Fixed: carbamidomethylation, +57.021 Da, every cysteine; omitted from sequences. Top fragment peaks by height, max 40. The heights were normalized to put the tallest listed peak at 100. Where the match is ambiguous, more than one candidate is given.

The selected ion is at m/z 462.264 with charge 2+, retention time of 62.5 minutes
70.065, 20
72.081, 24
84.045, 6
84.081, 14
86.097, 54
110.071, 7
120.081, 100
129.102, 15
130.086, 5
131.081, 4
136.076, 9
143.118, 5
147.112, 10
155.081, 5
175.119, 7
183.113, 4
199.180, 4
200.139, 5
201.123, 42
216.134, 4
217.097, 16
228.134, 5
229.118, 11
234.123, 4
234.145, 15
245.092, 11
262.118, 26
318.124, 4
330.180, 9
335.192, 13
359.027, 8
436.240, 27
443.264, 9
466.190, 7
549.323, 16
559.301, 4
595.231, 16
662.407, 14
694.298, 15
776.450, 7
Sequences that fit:
- FNLITTSK (confidence 0.99)
Modifications: none
Elemental formula: C42H70N10O13
Calculated monoisotopic mass: 922.5124 Da
Matched intensity: 59%
Cleavages seen: 7 of 7
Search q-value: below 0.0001
Species: Mytilus edulis
Observed mass: 922.513 Da
Interpreted peaks:
m/z 84.08: imm. K-NH3
m/z 86.10: imm. L/I
m/z 120.08: imm. F
m/z 129.10: y1-H2O
m/z 130.09: y1-NH3
m/z 147.11: y1
m/z 200.14: internal-NL-CO
m/z 216.13: y2-H2O
m/z 228.13: internal-NL
m/z 234.12: a2
m/z 234.15: y2
m/z 245.09: b2-NH3
m/z 262.12: b2
m/z 335.19: y3
m/z 436.24: y4
m/z 549.32: y5
m/z 662.41: y6
m/z 776.45: y7

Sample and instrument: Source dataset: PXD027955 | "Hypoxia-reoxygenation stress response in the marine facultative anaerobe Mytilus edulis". The sample material stems from Mytilus edulis. Sample details: material: digestive gland mitochondria; extract: phosphoprotein enrichment; treatment: hypoxia-reoxygenation (10 min anoxia, 15 min reoxygenation). The digestion used trypsin. Source instrument: Q Exactive.